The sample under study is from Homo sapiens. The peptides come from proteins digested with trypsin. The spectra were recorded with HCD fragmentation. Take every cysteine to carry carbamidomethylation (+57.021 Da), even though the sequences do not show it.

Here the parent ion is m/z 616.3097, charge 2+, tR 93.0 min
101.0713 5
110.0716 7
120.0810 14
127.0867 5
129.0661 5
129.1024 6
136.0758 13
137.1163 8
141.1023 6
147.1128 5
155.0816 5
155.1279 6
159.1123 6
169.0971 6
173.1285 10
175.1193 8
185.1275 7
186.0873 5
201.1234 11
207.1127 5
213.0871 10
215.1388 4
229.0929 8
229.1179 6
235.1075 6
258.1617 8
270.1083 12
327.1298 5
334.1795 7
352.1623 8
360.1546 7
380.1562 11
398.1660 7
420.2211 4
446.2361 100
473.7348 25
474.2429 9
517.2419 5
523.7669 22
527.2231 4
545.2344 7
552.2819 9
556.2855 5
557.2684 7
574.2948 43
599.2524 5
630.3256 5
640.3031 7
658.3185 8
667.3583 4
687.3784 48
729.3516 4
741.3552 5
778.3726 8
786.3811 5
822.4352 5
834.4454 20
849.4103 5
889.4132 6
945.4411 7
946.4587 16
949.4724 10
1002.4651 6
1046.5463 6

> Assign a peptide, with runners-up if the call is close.
AGGPDFLQPSSR (firm, 99%)

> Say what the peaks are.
{"446.2361": "y4", "687.3784": "y6", "574.2948": "y5", "523.7669": "y9 2+", "834.4454": "y7", "120.0810": "F immonium", "270.1083": "GPD internal", "380.1562": "b5-H2O", "949.4724": "y8", "213.0871": "PD internal", "552.2819": "y10 2+", "175.1193": "y1", "658.3185": "b7", "557.2684": "y5-NH3", "360.1546": "PDF internal", "545.2344": "b6", "640.3031": "b7-H2O", "398.1660": "b5", "101.0713": "a2", "786.3811": "b8", "517.2419": "a6", "129.0661": "b2", "127.0867": "GP-CO internal", "327.1298": "GGPD internal", "155.0816": "GP internal", "186.0873": "b3", "630.3256": "a7", "556.2855": "y5-H2O", "527.2231": "b6-H2O"}